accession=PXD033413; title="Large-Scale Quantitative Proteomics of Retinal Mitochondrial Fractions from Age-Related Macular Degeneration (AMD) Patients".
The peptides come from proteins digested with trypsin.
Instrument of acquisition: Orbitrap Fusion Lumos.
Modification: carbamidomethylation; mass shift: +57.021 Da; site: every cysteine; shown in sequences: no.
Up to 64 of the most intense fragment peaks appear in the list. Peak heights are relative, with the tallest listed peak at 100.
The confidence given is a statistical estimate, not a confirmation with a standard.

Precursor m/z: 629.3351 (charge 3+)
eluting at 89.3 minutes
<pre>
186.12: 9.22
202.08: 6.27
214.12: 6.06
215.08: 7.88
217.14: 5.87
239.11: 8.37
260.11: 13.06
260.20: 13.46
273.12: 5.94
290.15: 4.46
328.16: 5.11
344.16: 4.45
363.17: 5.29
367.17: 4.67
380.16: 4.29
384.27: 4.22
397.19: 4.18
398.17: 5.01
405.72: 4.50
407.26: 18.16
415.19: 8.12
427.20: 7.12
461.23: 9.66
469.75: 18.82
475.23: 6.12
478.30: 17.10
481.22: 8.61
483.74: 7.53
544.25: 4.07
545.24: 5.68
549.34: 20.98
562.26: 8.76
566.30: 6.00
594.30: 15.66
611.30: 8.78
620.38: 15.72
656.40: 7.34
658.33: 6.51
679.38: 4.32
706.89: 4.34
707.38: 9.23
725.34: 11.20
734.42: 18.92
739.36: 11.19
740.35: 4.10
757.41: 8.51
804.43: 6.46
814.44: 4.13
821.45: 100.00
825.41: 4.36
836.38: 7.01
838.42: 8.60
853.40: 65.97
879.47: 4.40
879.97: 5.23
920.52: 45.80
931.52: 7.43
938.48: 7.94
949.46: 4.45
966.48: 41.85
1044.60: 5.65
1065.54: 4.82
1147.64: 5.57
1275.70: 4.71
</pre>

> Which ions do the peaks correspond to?
260.20,y2+ +LK
407.26,y3+ +F
478.30,y4+ +A
549.34,y5+ +A
620.38,y6+ +A
734.42,y7+ +N
821.45,y8+ +S
920.52,y9+ +V
1147.64,y11+ +NI
1275.70,y12+ +Q
706.89,y13++ +H
757.41,y14++ +T
879.47,y16++ +MI
260.11,b3+ +GAM
739.36,b7+
853.40,b8+ +N
427.20,b8++
966.48,b9+ +I
483.74,b9++
1065.54,b10+ +V
804.43,y8-NH3+
836.38,b8-NH3+
949.46,b9-NH3+
475.23,b9-NH3++
825.41,a8+
938.48,a9+
202.08,int SN
214.12,int AAA
239.11,int TH
273.12,int SNA
290.15,int AAF
328.16,int NAAA
344.16,int SNAA
367.17,int THQ
481.22,int THQN
879.97,y16++ M+1

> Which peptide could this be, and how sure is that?
GAMITHQNIVSNAAAFLK (99%)

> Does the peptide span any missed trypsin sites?
No site was missed.

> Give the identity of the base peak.
The ion at m/z 821.45 is y8+, corresponding to the last 8 residues (SNAAAFLK), charge 1+.

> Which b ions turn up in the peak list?
b3, b7, b8, b9 and b10.

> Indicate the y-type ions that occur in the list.
y2, y3, y4, y5, y6, y7, y8, y9, y11, y12, y13, y14 and y16.